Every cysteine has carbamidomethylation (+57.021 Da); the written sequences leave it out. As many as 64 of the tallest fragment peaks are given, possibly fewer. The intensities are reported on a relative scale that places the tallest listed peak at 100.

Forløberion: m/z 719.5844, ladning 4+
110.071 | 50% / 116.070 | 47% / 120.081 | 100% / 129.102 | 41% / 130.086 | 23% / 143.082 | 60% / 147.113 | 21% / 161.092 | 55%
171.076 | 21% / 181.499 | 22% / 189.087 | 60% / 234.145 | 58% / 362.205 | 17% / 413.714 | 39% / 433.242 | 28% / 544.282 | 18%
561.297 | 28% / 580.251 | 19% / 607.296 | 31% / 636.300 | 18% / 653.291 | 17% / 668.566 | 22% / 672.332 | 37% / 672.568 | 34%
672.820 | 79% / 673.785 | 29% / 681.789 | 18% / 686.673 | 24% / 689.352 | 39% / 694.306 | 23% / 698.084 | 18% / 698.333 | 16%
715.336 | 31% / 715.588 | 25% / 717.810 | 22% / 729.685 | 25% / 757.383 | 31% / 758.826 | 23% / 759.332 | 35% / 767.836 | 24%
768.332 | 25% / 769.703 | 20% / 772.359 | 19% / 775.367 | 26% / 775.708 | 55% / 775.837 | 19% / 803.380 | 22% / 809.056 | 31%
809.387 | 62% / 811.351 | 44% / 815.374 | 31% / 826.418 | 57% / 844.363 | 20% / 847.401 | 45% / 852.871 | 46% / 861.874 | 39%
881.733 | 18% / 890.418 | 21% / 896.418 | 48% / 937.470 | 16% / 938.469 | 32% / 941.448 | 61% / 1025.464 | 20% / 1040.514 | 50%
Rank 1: STFDTHENREEFGATIVDHQQAQSK
Est. probability: 99%
PTMs: none
Formula: C121H183N37O45
Precursor mass error: -2.9 ppm
Backbone bonds with an ion: 19 of 24
From protein: Dynein heavy chain, cytoplasmic (TGME49_294550, S8FCG7)
Taxon: Toxoplasma gondii
Peak labels: 147.113 = y(1), 234.145 = y(2), 362.205 = y(3), 433.242 = y(4), 561.297 = y(5), 689.352 = y(6), 826.418 = y(7), 413.714 = y(7)^2+, 941.448 = y(8), 1040.514 = y(9), 686.673 = y(18)^3+, 729.685 = y(19)^3+, 775.367 = y(20)^3+, 809.056 = y(21)^3+, 847.401 = y(22)^3+, 896.418 = y(23)^3+, 672.568 = y(23)^4+, 189.087 = b(2), 673.785 = b(11)^2+, 775.837 = b(13)^2+, 811.351 = b(14)^2+, 861.874 = b(15)^2+, 1025.464 = b(18)^2+, 772.359 = b(20)^3+, 129.102 = y(1)-18, 130.086 = y(1)-17, 544.282 = y(5)-17, 672.332 = y(6)-17, 809.387 = y(7)-17, 171.076 = b(2)-18, 852.871 = b(15)-18^2+, 161.092 = a(2), 715.336 = prec-17^4+, 110.071 = imm(H), 120.081 = imm(F), 672.820 = y(23)^4+ isotope, 715.588 = prec-17^4+ isotope, 775.708 = y(20)^3+ isotope

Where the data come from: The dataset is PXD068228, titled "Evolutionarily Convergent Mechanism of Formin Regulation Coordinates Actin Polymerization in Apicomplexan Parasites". Sample species: Toxoplasma gondii ME49. Proteolysis was carried out with trypsin. Instrument = Orbitrap Eclipse.